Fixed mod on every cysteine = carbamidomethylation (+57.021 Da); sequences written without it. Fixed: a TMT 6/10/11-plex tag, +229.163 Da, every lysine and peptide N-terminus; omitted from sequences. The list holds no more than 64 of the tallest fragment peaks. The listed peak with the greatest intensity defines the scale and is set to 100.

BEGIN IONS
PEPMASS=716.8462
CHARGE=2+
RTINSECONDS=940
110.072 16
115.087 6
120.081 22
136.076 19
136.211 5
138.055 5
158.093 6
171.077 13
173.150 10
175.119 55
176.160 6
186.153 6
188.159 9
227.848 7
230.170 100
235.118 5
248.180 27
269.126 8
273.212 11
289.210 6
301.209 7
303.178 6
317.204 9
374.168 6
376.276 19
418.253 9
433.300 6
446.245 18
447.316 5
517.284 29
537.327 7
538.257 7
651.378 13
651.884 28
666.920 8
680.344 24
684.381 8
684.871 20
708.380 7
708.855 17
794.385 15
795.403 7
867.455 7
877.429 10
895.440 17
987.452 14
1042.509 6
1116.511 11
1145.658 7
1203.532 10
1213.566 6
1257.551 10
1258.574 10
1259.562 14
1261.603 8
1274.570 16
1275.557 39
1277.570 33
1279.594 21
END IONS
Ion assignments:
120.081 imm F
136.076 imm Y
158.093 y1-NH3
175.119 y1
230.170 tag ion
289.210 a1
317.204 b1
374.168 y3-NH3
418.253 a2
446.245 b2
517.284 b3
538.257 y4
680.344 b4
794.385 b5
877.429 b6-H2O
895.440 b6
987.452 y8
1042.509 b7
1116.511 y9
1258.574 b9
Likeliest peptide: SEAYNTFSER [confident, 99%]
Monoisotopic mass: 1431.6833 Da
Precursor mass error: -3.8 ppm
Explained intensity: 46%
Cleavages seen: 8 of 9
Protein match: Coagulation factor V (F5, P12259)
Protein positions: 1053-1062
Species: Homo sapiens
Order not fixed by the main ion series: S8-E9

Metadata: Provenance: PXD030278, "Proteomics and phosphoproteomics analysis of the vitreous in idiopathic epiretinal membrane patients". The sample comes from Homo sapiens. Sample details: material: vitreous humor. Proteins were proteolysed with trypsin. Instrument: Orbitrap Exploris 480, HCD.